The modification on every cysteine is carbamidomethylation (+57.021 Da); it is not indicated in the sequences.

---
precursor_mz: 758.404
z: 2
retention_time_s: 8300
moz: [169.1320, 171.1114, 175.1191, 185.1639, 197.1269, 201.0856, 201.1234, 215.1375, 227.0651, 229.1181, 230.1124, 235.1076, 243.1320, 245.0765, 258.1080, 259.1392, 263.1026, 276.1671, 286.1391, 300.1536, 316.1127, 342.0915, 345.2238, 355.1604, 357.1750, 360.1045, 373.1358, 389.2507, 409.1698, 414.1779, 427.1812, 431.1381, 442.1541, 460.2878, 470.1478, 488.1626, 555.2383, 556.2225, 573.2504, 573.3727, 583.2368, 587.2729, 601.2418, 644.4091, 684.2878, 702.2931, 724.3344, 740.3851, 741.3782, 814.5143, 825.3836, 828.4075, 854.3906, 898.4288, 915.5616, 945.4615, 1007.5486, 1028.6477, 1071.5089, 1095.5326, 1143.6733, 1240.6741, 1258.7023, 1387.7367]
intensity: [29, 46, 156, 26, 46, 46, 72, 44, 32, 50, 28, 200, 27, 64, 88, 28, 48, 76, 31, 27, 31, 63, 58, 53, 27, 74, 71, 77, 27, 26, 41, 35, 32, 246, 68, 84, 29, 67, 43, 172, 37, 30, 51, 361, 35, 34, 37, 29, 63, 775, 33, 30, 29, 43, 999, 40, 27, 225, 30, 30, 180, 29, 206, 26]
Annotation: y1 +R 175.1191 | y2 +T 276.1671 | y3 +L 389.2507 | y4 +A 460.2878 | y5 +I 573.3727 | y6 +A 644.4091 | y8 +GL 814.5143 | y9 +T 915.5616 | y10 +L 1028.6477 | y11 +D 1143.6733 | y12 +D 1258.7023 | y13 +E 1387.7367 | b3 +GAE 258.1080 | b4 +D 373.1358 | b5 +D 488.1626 | b6 +L 601.2418 | b7 +T 702.2931 | y2-NH3 259.1392 | b5-H2O 470.1478 | b6-H2O 583.2368 | b7-H2O 684.2878 | b9-H2O 854.3906 | a3 230.1124 | a6 573.2504 | int. GL 171.1114 | int. LT-H2O 197.1269 | int. AE 201.0856 | int. DL-CO 201.1234 | int. LT 215.1375 | int. ED-H2O 227.0651 | int. DL 229.1181 | int. ED 245.0765 | int. AED 316.1127 | int. EDD-H2O 342.0915 | int. EDD 360.1045 | int. AEDD 431.1381
Proposed peptide: GAEDDLTGLAIALTR (prob. 0.99)
PTMs: none
Calculated monoisotopic mass: 1514.7940 Da
Intensity explained: 80%
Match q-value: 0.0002
Specificity: one end was not made by the enzyme
Residues the ladder does not order: G1-A2, G8-L9

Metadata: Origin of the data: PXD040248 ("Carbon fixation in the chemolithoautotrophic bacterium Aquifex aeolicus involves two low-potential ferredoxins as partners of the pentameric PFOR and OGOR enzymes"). The analysed material came from Aquifex aeolicus. The sample: strain: VF5; material: cells; medium: SME mineral medium with thiosulfate under H2/CO2; time: late exponential phase; extract: total protein extract (5% SDS), S-Trap digestion. The enzyme used for digestion was trypsin. MS instrument: Q Exactive | fragmentation: HCD.